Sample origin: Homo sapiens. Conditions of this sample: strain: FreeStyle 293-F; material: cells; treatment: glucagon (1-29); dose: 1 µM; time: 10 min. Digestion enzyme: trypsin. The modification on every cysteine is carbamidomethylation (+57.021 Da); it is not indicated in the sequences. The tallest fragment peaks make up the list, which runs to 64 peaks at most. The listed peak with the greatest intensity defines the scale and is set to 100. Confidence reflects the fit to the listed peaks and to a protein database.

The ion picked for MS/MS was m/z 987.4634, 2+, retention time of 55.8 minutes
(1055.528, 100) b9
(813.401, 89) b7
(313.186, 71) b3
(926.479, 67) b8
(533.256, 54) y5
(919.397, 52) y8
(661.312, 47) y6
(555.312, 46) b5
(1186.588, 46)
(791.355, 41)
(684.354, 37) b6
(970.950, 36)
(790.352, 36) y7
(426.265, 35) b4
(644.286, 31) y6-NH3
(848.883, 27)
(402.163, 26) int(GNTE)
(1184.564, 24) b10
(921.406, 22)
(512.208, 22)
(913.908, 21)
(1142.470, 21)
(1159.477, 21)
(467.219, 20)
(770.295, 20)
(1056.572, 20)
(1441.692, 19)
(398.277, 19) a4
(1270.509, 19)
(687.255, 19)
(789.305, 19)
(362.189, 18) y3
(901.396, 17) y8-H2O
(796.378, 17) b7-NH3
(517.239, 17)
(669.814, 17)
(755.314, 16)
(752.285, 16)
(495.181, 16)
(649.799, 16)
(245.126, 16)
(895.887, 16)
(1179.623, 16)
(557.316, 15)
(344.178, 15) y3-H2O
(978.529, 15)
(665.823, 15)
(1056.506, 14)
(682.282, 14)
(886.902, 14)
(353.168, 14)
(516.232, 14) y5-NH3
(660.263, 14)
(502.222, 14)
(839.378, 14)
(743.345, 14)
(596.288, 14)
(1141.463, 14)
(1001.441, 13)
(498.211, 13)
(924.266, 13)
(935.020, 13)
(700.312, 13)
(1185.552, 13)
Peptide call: IAQLEEELEEEQGNTEL 0.99
Precursor error: +0.5 ppm
Matched intensity: 50%
Observed mass: 1972.912 Da
Termini: one end was not made by the enzyme